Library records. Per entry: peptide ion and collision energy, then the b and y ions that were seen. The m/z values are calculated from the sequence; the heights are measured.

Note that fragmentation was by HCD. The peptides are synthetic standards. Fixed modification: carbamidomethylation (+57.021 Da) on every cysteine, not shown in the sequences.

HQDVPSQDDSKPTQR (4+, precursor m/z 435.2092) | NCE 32
175.119 (90) y1;
251.143 (120) y4++;
266.125 (170) b2;
303.178 (30) y2;
315.190 (20) y5++;
358.706 (80) y6++;
381.152 (559) b3;
404.225 (100) y3;
416.220 (70) y7++;
420.206 (40) y11+++;
453.228 (30) y12+++;
473.733 (120) y8++;
480.220 (629) b4;
501.278 (999) y4;
537.762 (40) y9++;
577.273 (20) b5;
581.278 (160) y10++;
629.373 (60) y5;
629.805 (100) y11++;
664.305 (10) b6;
716.405 (120) y6;
831.432 (70) y7;
946.459 (100) y8;
1074.517 (10) y9;
1161.549 (30) y10

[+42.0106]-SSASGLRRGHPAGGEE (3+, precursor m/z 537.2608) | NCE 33
148.060 (639) y1;
217.082 (20) b2;
277.103 (20) y2;
288.119 (30) b3;
334.124 (10) y3;
391.146 (20) y4;
429.233 (10) b8++;
457.744 (20) b9++;
526.273 (460) b10++;
559.236 (80) y6;
574.800 (90) b11++;
589.805 (20) y11++;
610.318 (240) b12++;
618.316 (80) y12++;
638.829 (200) b13++;
661.832 (220) y13++;
667.340 (809) b14++;
697.350 (200) y14++;
701.358 (10) b7;
731.861 (999) b15++;
740.866 (390) y15++;
914.480 (20) b9

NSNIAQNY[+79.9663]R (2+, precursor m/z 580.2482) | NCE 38
175.119 (609) y1;
202.082 (649) b2;
316.125 (330) b3;
330.629 (50) y4++;
418.149 (90) y2;
429.209 (50) b4;
532.192 (280) y3;
660.250 (60) y4;
731.287 (999) y5;
844.371 (180) y6;
958.414 (160) y7

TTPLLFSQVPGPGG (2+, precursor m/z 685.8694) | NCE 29
230.114 (220) y3;
287.135 (90) y4;
384.188 (999) y5;
413.239 (30) b4;
483.256 (60) y6;
526.324 (30) b5;
698.347 (60) y8;
888.483 (20) b8;
987.551 (50) b9

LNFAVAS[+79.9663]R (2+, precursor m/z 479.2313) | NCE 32
175.119 (90) y1;
228.134 (999) b2;
342.117 (30) y2;
375.203 (190) b3;
413.154 (40) y3;
446.240 (30) b4;
512.223 (130) y4;
545.308 (10) b5;
583.260 (160) y5;
730.328 (170) y6;
844.371 (60) y7

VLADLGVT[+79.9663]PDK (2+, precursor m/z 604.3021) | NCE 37
147.113 (509) y1;
213.160 (819) b2;
262.140 (100) y2;
359.193 (999) y3;
399.224 (140) b4;
696.296 (320) y6;
809.380 (280) y7;
924.407 (220) y8;
995.445 (390) y9

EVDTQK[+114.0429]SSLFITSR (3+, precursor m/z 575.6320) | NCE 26
175.119 (40) y1;
229.118 (220) b2;
238.645 (40) y4++;
262.151 (70) y2;
312.179 (110) y5++;
363.199 (549) y3;
368.721 (30) y6++;
445.193 (20) b4;
476.283 (729) y4;
495.230 (10) b8++;
551.772 (10) b9++;
573.251 (30) b5;
576.822 (100) y9++;
623.351 (999) y5;
640.852 (50) y10++;
691.375 (80) y11++;
736.435 (210) y6;
815.389 (20) b6;
823.467 (150) y7;
910.499 (160) y8;
989.453 (20) b8;
1102.537 (20) b9;
1152.637 (30) y9;
1249.606 (10) b10